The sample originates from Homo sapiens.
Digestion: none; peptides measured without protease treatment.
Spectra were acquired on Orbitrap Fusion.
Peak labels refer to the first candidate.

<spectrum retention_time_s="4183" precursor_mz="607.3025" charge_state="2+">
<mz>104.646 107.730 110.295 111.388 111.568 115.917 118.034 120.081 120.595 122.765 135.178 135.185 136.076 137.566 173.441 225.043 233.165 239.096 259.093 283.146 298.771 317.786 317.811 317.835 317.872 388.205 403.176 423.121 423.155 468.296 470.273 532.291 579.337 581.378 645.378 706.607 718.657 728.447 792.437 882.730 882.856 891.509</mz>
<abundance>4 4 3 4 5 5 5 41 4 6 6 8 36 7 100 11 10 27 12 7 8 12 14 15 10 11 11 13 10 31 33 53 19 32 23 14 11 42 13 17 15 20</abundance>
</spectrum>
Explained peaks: y4 (532.291) | y5 (645.378) | y6 (792.437) | b2 (259.093) | y4-CH4SO (468.296) | y5-CH4SO (581.378) | y6-CH4SO (728.447) | y6-NH3^2 (388.205) | y7-CH4SO (891.509) | immonium F (120.081) | immonium Y (136.076)
Peptide matches:
- EEYFLPRM(ox)I: 99%
PTMs: oxidation on M8
Elemental formula: C56H84N12O16S
Explained intensity: 43%
Source protein: Glutamine-dependent NAD(+) synthetase (NADSYN1, Q6IA69)
Residues: 139-147
Protein's organism: Homo sapiens